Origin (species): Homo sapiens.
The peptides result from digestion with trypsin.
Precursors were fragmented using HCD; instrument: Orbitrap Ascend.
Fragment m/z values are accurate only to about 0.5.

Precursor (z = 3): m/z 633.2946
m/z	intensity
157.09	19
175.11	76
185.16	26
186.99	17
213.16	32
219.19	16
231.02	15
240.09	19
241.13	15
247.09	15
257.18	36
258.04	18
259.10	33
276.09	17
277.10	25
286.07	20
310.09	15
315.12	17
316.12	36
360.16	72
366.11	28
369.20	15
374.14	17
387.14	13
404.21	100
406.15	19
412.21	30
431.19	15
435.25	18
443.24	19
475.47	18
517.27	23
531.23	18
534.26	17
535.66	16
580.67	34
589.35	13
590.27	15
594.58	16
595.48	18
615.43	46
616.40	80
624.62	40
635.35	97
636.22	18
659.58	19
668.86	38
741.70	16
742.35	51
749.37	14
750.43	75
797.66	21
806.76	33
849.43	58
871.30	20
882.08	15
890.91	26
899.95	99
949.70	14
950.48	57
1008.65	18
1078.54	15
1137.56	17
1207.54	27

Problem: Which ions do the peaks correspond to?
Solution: [(315.12, "y2 +C[+57.0215]K[+8.0142]"), (412.21, "y3 +P"), (635.35, "y5 +GR[+10.0083]"), (750.43, "y6 +D"), (849.43, "y7 +V"), (950.48, "y8 +T"), (1078.54, "y9 +Q"), (360.16, "y9^3"), (1207.54, "y10 +E"), (668.86, "y11^2 +E"), (742.35, "y12^2 +F"), (806.76, "y13^2 +E"), (871.30, "y14^2 +E"), (899.95, "y15^2 +G"), (157.09, "b2 +VG"), (286.07, "b3 +E"), (595.48, "y10-18^2"), (890.91, "y15-18^2"), (387.14, "a4"), (534.26, "a5"), (636.22, "y5 isotope")]

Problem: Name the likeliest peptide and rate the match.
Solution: {"VGEEFEEQTVDGR[+10.0083]PC[+57.0215]K[+8.0142]": "99%"}

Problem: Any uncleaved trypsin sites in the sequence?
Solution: Count: 0.

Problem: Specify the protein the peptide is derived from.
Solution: Cellular retinoic acid-binding protein 2 (CRABP2, P29373), residues 68 to 83.

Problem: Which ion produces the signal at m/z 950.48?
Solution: The peak at m/z 950.48 is assigned to y8, which represents the last 8 residues (TVDGRPCK), charge 1+.

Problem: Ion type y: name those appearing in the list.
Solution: y2, y3, y5, y6, y7, y8, y9, y10, y11, y12, y13, y14 and y15.